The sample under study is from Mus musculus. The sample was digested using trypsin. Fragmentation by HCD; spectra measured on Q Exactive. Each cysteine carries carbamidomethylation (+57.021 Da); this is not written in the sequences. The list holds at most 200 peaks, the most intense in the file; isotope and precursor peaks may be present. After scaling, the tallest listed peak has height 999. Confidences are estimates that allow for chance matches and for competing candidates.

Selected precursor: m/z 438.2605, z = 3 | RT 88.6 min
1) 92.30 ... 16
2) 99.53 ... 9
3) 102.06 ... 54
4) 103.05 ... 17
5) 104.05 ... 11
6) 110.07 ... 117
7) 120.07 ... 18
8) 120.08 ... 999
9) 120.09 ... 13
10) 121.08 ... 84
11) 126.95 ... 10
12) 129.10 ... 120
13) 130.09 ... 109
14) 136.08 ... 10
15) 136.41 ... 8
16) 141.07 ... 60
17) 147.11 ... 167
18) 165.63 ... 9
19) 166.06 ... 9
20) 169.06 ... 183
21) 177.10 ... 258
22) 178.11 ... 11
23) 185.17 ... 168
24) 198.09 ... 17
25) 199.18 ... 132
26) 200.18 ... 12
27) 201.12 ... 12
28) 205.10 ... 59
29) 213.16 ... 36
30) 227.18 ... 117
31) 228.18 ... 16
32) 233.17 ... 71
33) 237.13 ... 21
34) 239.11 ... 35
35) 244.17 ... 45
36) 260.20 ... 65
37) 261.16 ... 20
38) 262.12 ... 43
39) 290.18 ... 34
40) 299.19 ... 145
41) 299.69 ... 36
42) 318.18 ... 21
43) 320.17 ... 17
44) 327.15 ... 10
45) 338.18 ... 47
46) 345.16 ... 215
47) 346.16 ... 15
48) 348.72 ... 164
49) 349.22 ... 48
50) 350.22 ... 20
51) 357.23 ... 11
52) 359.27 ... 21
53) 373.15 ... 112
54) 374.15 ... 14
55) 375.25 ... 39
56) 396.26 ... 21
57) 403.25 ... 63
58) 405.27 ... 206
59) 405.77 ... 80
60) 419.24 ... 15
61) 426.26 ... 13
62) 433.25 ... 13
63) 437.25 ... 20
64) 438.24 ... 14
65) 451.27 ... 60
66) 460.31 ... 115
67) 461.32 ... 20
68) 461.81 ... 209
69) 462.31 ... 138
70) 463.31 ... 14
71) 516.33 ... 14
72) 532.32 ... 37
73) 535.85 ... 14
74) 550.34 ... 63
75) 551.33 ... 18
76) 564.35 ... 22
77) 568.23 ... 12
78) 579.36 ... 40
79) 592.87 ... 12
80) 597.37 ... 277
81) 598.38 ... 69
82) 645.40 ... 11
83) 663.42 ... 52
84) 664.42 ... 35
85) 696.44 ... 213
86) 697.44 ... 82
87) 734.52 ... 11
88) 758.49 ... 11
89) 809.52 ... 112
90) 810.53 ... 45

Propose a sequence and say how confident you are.
* EGGFLLVHTVLK (high)

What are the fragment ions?
102.06	a1
110.07	imm H
120.08	imm F
121.08	imm F M+1
129.10	y1-H2O
130.09	y1-NH3
147.11	y1
169.06	b2-H2O
177.10	internal GF-CO
178.11	internal GF-CO M+1
185.17	internal LV-CO
199.18	internal LL-CO
200.18	internal LL-CO M+1
201.12	internal TV
205.10	internal GF
213.16	internal LV
227.18	internal LL
228.18	internal LL M+1
233.17	internal FL-CO
237.13	internal VH
239.11	internal HT
260.20	y2
261.16	internal FL
262.12	internal GGF
290.18	y5-H2O 2+
299.19	y5 2+
299.69	y5 2+ M+1
318.18	internal GFL
320.17	internal VHT-H2O
338.18	internal VHT
348.72	y6 2+
349.22	y6 2+ M+1
350.22	internal LVH
357.23	y9 3+
359.27	y3
373.15	b4-H2O
374.15	b4-H2O M+1
396.26	y7-H2O 2+
405.27	y7 2+
405.77	y7 2+ M+1
437.25	internal VHTV
451.27	internal LVHT
460.31	y4
461.32	y4 M+1
461.81	y8 2+
462.31	y8 2+ M+1
579.36	y5-H2O
597.37	y5
598.38	y5 M+1
696.44	y6
697.44	y6 M+1
809.52	y7
810.53	y7 M+1